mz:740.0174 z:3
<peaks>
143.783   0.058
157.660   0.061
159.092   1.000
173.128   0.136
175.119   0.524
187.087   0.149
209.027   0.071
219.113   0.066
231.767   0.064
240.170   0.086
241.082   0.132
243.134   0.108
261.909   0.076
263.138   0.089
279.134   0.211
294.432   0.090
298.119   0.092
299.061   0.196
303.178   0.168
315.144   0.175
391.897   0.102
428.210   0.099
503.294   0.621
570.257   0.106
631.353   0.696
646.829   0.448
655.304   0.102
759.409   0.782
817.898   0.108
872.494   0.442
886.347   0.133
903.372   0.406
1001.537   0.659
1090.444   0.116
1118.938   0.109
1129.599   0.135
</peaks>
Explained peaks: y1 +R 175.119; y2 +Q 303.178; y4 +SI 503.294; y5 +Q 631.353; y6 +Q 759.409; y7 +L 872.494; y8 +E 1001.537; y9 +Q 1129.599; b8 903.372; b8-NH3 886.347; internal-EL 243.134; internal-WQ 315.144; immonium W 159.092
Candidate peptides:
1. QSKDDEAEWQELQQSIQR [0.99]
Modifications: none
Molecular formula: C92H144N28O36
Calculated mass: 2217.0298 Da
Matched intensity: 68%
Cleavages seen: 9 of 17
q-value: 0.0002
Protein: Translocation protein SEC63 homolog (Sec63, Q8VHE0)
Observed mass: 2217.030 Da

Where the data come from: Source species: Mus musculus. Recorded for this sample: material: RNA pull-down eluate from differentiated neuronal cell lysate; extract: desthiobiotinylated RNA affinity purification. Digested with trypsin. The experiment used Q Exactive HF as its mass spectrometer. Fragment m/z values are singly charged equivalents where a charge could be assigned, and as recorded otherwise.